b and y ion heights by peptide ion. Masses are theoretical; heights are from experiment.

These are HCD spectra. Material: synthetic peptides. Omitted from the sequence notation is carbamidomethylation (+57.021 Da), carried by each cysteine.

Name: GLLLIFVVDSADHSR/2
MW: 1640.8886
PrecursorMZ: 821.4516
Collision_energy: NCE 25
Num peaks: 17
284.197 375 b3
397.281 458 b4
399.210 52 y3
510.365 294 b5
566.773 55 y10++
623.315 128 y11++
657.433 139 b6
672.306 177 y6
679.857 176 y12++
736.399 130 y13++
756.502 134 b7
787.333 316 y7
855.570 57 b8
886.401 411 y8
985.470 349 y9
1132.538 999 y10
1245.622 356 y11

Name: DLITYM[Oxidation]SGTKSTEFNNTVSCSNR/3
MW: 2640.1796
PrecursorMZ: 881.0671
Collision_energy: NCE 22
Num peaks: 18
229.118 343 b2
342.202 307 b3
536.225 203 y4
599.767 187 y10++
623.257 757 y5
722.325 469 y6
722.337 469 b13++
753.349 546 b6
823.373 308 y7
840.381 163 b7
872.900 999 y15++
937.416 322 y8
944.926 231 y17++
960.438 298 b17++
1018.444 202 y18++
1051.458 312 y9
1150.500 285 y20++
1198.527 209 y10

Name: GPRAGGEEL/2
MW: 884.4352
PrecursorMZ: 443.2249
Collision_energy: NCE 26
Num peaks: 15
132.102 421 y1
155.081 7 b2
248.635 6 b6++
261.145 37 y2
311.183 39 b3
313.156 118 b7++
377.678 249 b8++
382.220 29 b4
414.714 4 y8++
439.241 40 b5
496.263 94 b6
575.267 4 y6
625.305 758 b7
731.368 12 y7
754.348 999 b8

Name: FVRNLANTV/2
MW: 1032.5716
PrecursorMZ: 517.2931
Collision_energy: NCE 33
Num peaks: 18
118.086 159 y1
219.134 338 y2
247.144 50 b2
259.148 15 b4++
315.690 71 b5++
333.177 19 y3
351.208 34 b6++
403.245 104 b3
408.230 46 b7++
458.754 54 b8++
517.288 203 b4
517.298 203 y5
630.372 446 b5
701.409 961 b6
787.442 262 y7
815.452 999 b7
886.510 16 y8
916.500 117 b8

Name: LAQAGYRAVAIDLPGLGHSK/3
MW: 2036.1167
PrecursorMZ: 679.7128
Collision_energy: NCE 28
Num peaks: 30
147.113 94 y1
185.128 166 b2
313.187 154 b3
348.195 389 y7++
371.204 25 y3
384.224 39 b4
404.737 102 y8++
416.227 39 b8++
428.225 49 y4
462.251 42 y9++
465.761 78 b9++
501.280 135 b10++
598.331 134 y6
615.336 254 b12++
695.383 999 y7
798.946 31 y15++
808.468 165 y8
827.457 312 y16++
831.447 46 b8
862.976 454 y17++
923.495 250 y9
927.005 312 y18++
930.516 134 b9
962.524 222 y19++
1001.553 240 b10
1036.579 40 y10
1107.616 89 y11
1114.637 31 b11
1229.664 294 b12
1342.748 88 b13